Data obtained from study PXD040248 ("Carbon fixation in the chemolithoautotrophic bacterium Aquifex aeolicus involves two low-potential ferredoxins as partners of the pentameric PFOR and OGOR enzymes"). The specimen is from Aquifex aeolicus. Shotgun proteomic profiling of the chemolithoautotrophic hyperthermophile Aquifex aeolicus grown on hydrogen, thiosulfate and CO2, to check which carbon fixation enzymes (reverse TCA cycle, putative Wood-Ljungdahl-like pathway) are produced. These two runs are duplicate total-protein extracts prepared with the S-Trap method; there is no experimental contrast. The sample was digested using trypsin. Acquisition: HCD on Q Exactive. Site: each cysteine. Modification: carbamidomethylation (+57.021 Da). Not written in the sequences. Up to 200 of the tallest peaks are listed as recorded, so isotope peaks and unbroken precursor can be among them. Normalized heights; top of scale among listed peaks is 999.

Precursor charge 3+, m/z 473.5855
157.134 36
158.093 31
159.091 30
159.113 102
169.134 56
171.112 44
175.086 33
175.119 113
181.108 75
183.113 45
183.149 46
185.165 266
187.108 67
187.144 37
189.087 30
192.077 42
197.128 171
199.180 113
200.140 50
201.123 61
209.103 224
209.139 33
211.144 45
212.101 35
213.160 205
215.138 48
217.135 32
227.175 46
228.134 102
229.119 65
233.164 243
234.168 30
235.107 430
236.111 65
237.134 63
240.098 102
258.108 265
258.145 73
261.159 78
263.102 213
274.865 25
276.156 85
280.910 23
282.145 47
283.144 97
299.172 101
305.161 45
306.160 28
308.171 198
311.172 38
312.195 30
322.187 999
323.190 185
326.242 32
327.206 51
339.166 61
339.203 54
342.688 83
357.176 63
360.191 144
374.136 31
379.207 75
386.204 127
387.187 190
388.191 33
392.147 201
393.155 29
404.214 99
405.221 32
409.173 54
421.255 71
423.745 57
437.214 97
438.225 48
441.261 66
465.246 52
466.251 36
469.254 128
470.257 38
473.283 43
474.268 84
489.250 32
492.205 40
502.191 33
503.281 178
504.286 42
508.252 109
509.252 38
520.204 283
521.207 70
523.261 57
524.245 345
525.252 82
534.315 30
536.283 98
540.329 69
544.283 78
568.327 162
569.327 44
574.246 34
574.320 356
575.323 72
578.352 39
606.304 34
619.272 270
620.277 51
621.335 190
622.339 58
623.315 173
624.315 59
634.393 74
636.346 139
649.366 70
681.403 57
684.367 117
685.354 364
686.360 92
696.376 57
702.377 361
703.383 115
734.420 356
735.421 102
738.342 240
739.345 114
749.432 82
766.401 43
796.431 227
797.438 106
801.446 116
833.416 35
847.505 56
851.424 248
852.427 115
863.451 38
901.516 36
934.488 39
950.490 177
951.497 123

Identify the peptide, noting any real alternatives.
FLAHVIDVSDFR (near certain, 99%)

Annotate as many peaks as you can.
175.119 (y1 +R); 322.187 (y2 +F); 437.214 (y3 +D); 524.245 (y4 +S); 623.315 (y5 +V); 738.342 (y6 +D); 851.424 (y7 +I); 950.490 (y8 +V); 544.283 (y9++ +H); 636.346 (y11++ +LA); 261.159 (b2 +FL); 469.254 (b4 +AH); 568.327 (b5 +V); 681.403 (b6 +I); 796.431 (b7 +D); 158.093 (y1-NH3); 305.161 (y2-NH3); 833.416 (y7-H2O); 233.164 (a2); 441.261 (a4); 540.329 (a5); 308.171 (internal AHV); 421.255 (internal LAHV); 465.246 (internal HVID); 234.168 (a2 iso1); 323.190 (y2 iso1); 470.257 (b4 iso1); 525.252 (y4 iso1); 569.327 (b5 iso1); 624.315 (y5 iso1); 739.345 (y6 iso1); 797.438 (b7 iso1); 852.427 (y7 iso1); 951.497 (y8 iso1)
Probably mixed in: DFEQVVQAVQEK (3+), giving 263.102 (b2); 276.156 (y2); 392.147 (b3); 404.214 (y3); 503.281 (y4); 520.204 (b4); 574.320 (y5); 619.272 (b5); 702.377 (y6); 801.446 (y7)